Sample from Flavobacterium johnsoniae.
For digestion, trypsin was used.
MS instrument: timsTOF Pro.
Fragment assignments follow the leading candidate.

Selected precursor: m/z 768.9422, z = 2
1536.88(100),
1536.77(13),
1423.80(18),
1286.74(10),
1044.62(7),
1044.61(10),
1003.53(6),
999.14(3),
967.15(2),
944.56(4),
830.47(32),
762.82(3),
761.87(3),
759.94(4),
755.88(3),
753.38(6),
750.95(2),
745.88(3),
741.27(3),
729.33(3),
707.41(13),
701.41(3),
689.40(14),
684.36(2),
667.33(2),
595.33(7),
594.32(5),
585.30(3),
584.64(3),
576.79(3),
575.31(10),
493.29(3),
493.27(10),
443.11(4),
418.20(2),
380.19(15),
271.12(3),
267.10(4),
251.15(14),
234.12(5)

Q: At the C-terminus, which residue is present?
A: The residue is lysine (K).

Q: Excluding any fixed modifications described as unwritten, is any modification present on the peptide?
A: No reportable modification.

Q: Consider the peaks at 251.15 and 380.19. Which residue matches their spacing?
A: The observed gap, 129.04, agrees with the residue mass of glutamate (E), 129.04.

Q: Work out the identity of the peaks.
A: y8 = 830.47 | y10 +TI = 1044.61 | y12 +EI = 1286.74 | y13 +H = 1423.80 | b2 +LH = 251.15 | b3 +E = 380.19 | b4 +I = 493.27 | b5 +T = 594.32 | b6 +I = 707.41 | b10++ = 575.31 | b6-H2O = 689.40 | p-H2O++ = 759.94

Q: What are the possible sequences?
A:
* LHEITIPTLMIGAK (high, 99%)

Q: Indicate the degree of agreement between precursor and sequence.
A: -3.0 ppm, based on a calculated m/z of 768.9445.